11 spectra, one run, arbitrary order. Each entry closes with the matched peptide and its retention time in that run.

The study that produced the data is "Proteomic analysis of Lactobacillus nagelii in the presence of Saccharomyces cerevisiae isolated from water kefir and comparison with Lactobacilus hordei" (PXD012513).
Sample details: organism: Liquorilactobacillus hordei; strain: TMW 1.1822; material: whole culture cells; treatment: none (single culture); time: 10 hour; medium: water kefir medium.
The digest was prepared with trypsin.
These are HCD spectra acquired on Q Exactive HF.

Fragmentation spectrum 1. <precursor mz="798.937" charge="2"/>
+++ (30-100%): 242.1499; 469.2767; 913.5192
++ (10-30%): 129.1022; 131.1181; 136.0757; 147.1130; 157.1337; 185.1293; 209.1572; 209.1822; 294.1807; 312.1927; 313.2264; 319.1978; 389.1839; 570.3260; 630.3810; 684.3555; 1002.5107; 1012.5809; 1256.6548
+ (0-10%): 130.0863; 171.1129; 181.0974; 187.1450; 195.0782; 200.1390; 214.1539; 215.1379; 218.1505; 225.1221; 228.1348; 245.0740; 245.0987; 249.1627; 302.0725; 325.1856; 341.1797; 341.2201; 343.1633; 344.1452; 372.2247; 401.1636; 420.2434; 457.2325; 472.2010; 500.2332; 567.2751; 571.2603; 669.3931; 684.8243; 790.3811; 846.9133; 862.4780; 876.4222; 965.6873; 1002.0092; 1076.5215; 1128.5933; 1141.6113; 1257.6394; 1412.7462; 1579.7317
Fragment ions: y4 469.2767 | b3 242.1499 | y8 913.5192 | y5 570.3260 | y11 1256.6548 | b2 185.1293 | y1-H2O 129.1022 | y9 1012.5809 | y1 147.1130 | a2 157.1337 | b7 684.3555 | y3 372.2247 | b4 341.2201 | b11 1128.5933 | y6 669.3931 | y13 1412.7462 | int(AGVD) 343.1633 | int(VDE) 344.1452 | b6-H2O 567.2751 | a3 214.1539 | int(GVDE) 401.1636 | int(DEVI) 457.2325 | y1-NH3 130.0863 | int(AGV) 228.1348
First choice: IAGVDEVIMVTPPQK
Conf.: 99%
RT: 83.7 min

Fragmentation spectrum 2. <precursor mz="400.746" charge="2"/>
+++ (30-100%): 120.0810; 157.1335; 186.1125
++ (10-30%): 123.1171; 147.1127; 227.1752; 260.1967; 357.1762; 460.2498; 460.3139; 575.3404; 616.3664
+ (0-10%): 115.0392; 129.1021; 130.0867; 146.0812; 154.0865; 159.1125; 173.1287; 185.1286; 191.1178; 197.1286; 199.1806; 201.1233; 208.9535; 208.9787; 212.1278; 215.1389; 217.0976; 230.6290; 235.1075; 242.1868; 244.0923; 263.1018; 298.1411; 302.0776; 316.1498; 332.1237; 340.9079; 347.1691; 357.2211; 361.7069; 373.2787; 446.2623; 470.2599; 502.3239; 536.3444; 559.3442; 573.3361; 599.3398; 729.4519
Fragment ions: a2 157.1335 | y5 616.3664 | y2 260.1967 | int(LNE) 357.1762 | y1 147.1127 | b2 185.1286 | y1-NH3 130.0867 | y6 729.4519 | y1-H2O 129.1021 | y3 373.2787 | int(LNEL) 470.2599 | y5-NH3 599.3398 | y4 502.3239 | y2-H2O 242.1868
First choice: ALNELIK
Conf.: 99%
RT: 57.9 min

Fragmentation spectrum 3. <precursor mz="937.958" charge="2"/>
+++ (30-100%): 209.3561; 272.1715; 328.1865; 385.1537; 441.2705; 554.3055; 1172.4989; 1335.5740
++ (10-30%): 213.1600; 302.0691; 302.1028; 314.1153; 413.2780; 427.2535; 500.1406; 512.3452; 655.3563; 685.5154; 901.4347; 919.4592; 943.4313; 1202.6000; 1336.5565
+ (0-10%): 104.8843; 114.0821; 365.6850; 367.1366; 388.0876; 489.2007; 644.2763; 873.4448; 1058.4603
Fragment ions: y11 1335.5740 | b3 328.1865 | y5 554.3055 | b4 441.2705 | y2 272.1715 | y10 1172.4989 | a4 413.2780 | y6 655.3563 | int(VDLV) 427.2535 | y8 943.4313 | b2 213.1600 | y9 1058.4603
First choice: LVDLVYNDQC[+57.0215]TPANPR
Conf.: 99%
RT: 69.8 min

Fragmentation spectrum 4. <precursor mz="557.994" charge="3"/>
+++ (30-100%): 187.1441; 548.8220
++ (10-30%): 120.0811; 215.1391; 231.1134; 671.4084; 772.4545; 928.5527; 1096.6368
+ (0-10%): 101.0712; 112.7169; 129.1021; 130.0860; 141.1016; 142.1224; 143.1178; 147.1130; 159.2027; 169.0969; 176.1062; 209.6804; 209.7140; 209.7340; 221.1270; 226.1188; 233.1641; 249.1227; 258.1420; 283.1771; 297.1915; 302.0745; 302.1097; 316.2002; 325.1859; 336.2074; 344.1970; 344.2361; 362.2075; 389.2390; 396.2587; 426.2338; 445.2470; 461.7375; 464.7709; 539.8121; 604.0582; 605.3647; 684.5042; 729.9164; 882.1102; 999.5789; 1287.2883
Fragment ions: a2 187.1441 | y11++ 548.8220 | b2 215.1391 | y11 1096.6368 | y6 671.4084 | y7 772.4545 | imm(F) 120.0811 | int(FT-H2O) 231.1134 | y9 928.5527 | b3-H2O 344.1970 | y12++ 605.3647 | int(FT) 249.1227 | y10 999.5789 | int(PAGV) 325.1859 | int(PA-CO) 141.1016 | int(PAG) 226.1188 | int(FT-CO) 221.1270 | int(PAGVT) 426.2338 | int(PA) 169.0969 | y1-H2O 129.1021 | b3 362.2075 | y1 147.1130 | y2-H2O 258.1420 | int(PGKL) 396.2587 | y11-H2O++ 539.8121 | y3 389.2390 | y1-NH3 130.0860 | b4-H2O 445.2470 | y6++ 336.2074 | int(PGK) 283.1771
First choice: TLFTLPAGVTPGKLEK
Conf.: 99%
RT: 87.7 min

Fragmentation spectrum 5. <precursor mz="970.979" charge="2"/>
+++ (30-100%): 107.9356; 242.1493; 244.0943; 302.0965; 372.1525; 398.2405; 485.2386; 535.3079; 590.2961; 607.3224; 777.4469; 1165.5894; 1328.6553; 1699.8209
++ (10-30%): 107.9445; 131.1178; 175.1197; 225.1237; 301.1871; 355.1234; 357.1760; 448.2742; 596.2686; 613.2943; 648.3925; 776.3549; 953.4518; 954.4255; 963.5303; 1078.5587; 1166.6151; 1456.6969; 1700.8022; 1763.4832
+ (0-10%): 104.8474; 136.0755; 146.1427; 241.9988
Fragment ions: y11 1165.5894 | y12 1328.6553 | b2 242.1493 | y5 535.3079 | b4 485.2386 | int(QDQ) 372.1525 | y15 1699.8209 | int(QD) 244.0943 | y6 648.3925 | b3 357.1760 | y13 1456.6969 | b5 613.2943 | b2-NH3 225.1237 | b6 776.3549 | y9 963.5303 | y10 1078.5587 | b5-NH3 596.2686 | y4 448.2742 | imm(Y) 136.0755
First choice: LQDQQYSDSVEISSLTK
Conf.: 99%
RT: 73.0 min

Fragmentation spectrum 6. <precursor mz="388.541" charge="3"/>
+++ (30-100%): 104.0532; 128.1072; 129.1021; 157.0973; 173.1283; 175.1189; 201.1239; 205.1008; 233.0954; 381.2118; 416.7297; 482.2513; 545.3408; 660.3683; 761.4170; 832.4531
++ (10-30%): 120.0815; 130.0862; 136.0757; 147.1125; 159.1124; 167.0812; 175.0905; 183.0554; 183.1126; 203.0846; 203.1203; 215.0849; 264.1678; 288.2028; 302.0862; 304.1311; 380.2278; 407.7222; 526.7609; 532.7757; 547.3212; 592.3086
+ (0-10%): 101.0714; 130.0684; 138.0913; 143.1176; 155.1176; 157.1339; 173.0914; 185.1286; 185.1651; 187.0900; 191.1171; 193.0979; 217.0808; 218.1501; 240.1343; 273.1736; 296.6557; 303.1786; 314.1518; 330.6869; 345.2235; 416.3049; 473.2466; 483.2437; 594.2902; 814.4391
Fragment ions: y7 832.4531 | int(TM-CO) 205.1008 | y6 761.4170 | y1 175.1189 | a2 173.1283 | y7++ 416.7297 | y8++ 482.2513 | y5 660.3683 | int(TM) 233.0954 | y6++ 381.2118 | imm(M) 104.0532 | b2 201.1239 | y4 545.3408 | int(MA-CO) 175.0905 | y9++ 532.7757 | int(TM-H2O) 215.0849 | y4-H2O++ 264.1678 | int(MA) 203.0846 | y2 288.2028 | y7-H2O++ 407.7222 | int(TMA) 304.1311 | b2-H2O 183.1126 | y7-H2O 814.4391 | int(AT) 173.0914 | y8-H2O++ 473.2466 | y5++ 330.6869 | y4++ 273.1736 | b3-H2O 314.1518 | int(TD) 217.0808
First choice: VTMATDEKLR
Conf.: 99%
RT: 36.7 min

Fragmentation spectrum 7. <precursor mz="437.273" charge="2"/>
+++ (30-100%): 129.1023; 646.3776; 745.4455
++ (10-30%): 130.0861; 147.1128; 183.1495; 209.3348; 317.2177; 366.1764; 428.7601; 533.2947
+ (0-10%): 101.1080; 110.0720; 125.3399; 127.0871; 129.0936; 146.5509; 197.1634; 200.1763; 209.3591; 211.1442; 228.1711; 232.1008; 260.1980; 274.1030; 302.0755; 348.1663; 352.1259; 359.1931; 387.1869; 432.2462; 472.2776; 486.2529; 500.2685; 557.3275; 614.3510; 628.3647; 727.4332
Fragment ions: y1-H2O 129.1023 | y6 646.3776 | y7 745.4455 | y3 317.2177 | p-NH3++ 428.7601 | y1 147.1128 | y5 533.2947 | y1-NH3 130.0861 | b2-NH3 211.1442 | b5 557.3275 | int(LTDG) 387.1869 | b2 228.1711 | b7 727.4332 | y4 432.2462 | y6-H2O 628.3647 | a1 101.1080 | a2 200.1763 | y2 260.1980 | int(TDG) 274.1030 | b6 614.3510
First choice: KVLTDGLK
Conf.: 99%
RT: 34.8 min

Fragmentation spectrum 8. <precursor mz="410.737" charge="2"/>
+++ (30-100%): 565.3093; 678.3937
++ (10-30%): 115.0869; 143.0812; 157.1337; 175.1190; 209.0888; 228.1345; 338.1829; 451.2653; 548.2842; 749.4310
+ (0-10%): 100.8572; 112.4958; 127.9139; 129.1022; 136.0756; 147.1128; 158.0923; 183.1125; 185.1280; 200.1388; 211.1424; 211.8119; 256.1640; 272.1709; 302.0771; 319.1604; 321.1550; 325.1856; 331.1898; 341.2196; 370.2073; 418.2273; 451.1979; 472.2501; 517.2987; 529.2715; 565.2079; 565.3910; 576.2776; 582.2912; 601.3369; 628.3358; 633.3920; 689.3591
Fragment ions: y4 565.3093 | y5 678.3937 | a2 115.0869 | y3 451.2653 | y2 338.1829 | y1 175.1190 | int(IN) 228.1345 | b2 143.0812 | y4-NH3 548.2842 | int(AI-CO) 157.1337 | y6 749.4310 | y2-NH3 321.1550 | int(IN-CO) 200.1388 | int(AI) 185.1280 | b3 256.1640 | imm(Y) 136.0756 | b4 370.2073 | int(INI) 341.2196 | y1-NH3 158.0923 | y5-NH3++ 331.1898
First choice: AAINIYR
Conf.: 99%
RT: 50.6 min

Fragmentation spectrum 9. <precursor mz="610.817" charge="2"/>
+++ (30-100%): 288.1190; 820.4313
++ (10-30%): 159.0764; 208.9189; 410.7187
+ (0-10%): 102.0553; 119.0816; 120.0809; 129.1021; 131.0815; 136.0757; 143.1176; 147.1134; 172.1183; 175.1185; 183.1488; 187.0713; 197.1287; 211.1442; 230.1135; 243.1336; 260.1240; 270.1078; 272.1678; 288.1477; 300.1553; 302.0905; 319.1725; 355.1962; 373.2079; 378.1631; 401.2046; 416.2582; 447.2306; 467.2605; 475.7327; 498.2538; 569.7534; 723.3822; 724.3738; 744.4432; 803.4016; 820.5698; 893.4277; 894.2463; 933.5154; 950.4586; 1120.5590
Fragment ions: y7 820.4313 | b3 288.1190 | b2 159.0764 | y7++ 410.7187 | b4 401.2046 | imm(Y) 136.0757 | a4 373.2079 | int(EI) 243.1336 | int(IP-CO) 183.1488 | y8 933.5154 | a3 260.1240 | imm(E) 102.0553 | y6 723.3822 | int(GEI) 300.1553 | y4 447.2306 | y1 175.1185 | b3-H2O 270.1078 | y8++ 467.2605 | int(GE) 187.0713 | int(IP) 211.1442 | b5 498.2538 | a2 131.0815 | y7-NH3 803.4016 | y3 319.1725
First choice: TGEIPLYQSGR
Conf.: 99%
RT: 57.7 min

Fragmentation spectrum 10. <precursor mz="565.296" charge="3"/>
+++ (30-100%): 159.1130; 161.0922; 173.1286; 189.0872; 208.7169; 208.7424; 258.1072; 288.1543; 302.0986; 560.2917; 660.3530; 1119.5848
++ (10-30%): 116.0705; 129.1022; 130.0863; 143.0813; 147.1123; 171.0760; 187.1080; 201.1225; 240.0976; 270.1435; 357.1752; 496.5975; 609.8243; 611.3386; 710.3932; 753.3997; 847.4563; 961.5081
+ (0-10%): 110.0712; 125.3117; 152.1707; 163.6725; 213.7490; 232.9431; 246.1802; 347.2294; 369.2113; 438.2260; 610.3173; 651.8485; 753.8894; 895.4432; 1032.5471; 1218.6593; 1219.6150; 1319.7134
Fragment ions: a2 161.0922 | b2 189.0872 | y10 1119.5848 | b3-H2O 258.1072 | y12++ 660.3530 | int(VT-CO) 173.1286 | int(SV-CO) 159.1130 | y10++ 560.2917 | int(SVT) 288.1543 | int(SVT-H2O) 270.1435 | y5 611.3386 | y1 147.1123 | int(SV) 187.1080 | int(VT) 201.1225 | b2-H2O 171.0760 | y11++ 609.8243 | y1-H2O 129.1022 | b4-H2O 357.1752 | y1-NH3 130.0863 | y8 961.5081 | y14++ 753.3997 | y7 847.4563 | y2 246.1802 | y9 1032.5471 | y12 1319.7134 | y12-NH3++ 651.8485 | y3 347.2294 | y11 1218.6593 | imm(H) 110.0712
First choice: TSSVTVSANHVTYTVK
Conf.: 99%
RT: 51.7 min

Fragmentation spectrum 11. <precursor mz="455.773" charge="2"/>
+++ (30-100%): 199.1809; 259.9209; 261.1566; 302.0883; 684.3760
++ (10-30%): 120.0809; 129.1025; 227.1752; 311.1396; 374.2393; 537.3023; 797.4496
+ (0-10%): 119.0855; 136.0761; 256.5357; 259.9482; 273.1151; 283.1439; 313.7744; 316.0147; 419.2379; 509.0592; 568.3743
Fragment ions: a2 199.1809 | y5 684.3760 | y2 261.1566 | b3 374.2393 | y1-H2O 129.1025 | int(FY) 311.1396 | imm(F) 120.0809 | b2 227.1752 | y6 797.4496 | b4 537.3023 | int(FY-CO) 283.1439 | imm(Y) 136.0761
First choice: IIFYLNK
Conf.: 99%
RT: 77.2 min